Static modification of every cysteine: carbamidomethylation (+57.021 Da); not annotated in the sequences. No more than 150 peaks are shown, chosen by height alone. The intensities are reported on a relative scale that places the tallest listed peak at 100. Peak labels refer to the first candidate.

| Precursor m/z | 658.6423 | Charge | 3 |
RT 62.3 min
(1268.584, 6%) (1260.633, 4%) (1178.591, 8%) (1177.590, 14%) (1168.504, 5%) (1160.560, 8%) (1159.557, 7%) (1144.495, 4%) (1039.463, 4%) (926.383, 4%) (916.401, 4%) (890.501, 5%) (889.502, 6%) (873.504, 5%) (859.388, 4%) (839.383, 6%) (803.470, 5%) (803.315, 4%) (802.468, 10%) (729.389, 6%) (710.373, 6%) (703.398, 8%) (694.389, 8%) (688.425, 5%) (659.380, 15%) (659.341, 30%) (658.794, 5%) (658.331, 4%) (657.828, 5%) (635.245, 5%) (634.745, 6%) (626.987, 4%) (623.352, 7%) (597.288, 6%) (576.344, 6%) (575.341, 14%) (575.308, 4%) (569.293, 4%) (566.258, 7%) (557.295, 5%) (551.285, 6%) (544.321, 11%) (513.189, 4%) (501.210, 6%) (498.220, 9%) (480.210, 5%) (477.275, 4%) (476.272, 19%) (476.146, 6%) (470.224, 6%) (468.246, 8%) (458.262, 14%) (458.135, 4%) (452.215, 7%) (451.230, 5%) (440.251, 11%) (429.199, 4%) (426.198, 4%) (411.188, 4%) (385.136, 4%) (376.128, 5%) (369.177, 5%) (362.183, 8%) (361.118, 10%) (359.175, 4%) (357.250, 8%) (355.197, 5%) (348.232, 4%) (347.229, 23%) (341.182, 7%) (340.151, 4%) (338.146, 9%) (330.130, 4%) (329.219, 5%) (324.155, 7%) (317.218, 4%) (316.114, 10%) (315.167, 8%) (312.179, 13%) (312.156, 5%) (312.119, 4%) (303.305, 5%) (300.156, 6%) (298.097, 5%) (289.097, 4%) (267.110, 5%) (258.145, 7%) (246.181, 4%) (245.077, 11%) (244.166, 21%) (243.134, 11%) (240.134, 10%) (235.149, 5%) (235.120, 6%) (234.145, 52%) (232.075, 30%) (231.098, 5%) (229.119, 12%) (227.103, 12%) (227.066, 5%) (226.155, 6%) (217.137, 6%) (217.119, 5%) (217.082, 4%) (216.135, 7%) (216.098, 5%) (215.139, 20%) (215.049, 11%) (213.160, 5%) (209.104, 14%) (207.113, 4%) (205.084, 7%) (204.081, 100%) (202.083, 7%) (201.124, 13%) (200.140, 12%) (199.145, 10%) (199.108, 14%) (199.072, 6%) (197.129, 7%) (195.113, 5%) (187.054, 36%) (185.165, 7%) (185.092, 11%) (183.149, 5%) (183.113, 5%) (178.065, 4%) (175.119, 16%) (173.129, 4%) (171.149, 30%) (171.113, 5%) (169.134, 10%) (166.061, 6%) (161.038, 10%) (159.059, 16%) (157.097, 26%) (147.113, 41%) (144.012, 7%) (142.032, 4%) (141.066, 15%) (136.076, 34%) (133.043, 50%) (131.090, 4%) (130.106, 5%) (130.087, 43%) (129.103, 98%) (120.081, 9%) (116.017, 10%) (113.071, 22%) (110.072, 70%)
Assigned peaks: imm. H (110.07), y1-H2O (129.10), y1-NH3 (130.09), y1-H2O M+1 (130.11), y1-NH3 M+1 (131.09), a1 (133.04), y1 (147.11), a2 (204.08), a2 M+1 (205.08), y2-H2O (216.14), y2-NH3 (217.12), b2 (232.08), y2 (234.15), y2 M+1 (235.15), int. DLA (300.16), int. SNL (315.17), int. AED (316.11), y3-H2O (329.22), y3 (347.23), y3 M+1 (348.23), b3 (361.12), int. CQS (376.13), int. AEDL (429.20), b4-H2O (458.14), y4-H2O (458.26), b4 (476.15), y4 (476.27), y4 M+1 (477.28), int. HCQS (513.19), y5 (575.34), y5 M+1 (576.34), b11-H2O^2 (634.75), b11-H2O^2 M+1 (635.25), y6 (688.43), y7 (802.47), y7 M+1 (803.47), y8 (889.50), y8 M+1 (890.50), y10-NH3 (1160.56), y10 (1177.59), y10 M+1 (1178.59)
Proposed sequence: CAEDLAHCQSNLVELSK
Confidence: secure
Modified residues: only the fixed ones
Calculated mass: 1972.8983 Da
Error: +3.4 ppm
Bond coverage: 12 of 16
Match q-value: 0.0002
Organism: Mus musculus

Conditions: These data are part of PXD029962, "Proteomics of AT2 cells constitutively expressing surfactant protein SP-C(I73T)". The analysed material came from Mus musculus. Experimental condition: strain: C57BL/6J; material: isolated lung alveolar type 2 cells; genotype: Sftpc I73T knock-in with Emc3 deletion in AT2 cells (I73T/CreERT;Emc3 flox/flox). The protease here was trypsin. The instrument was Q Exactive HF, and the fragmentation method was HCD.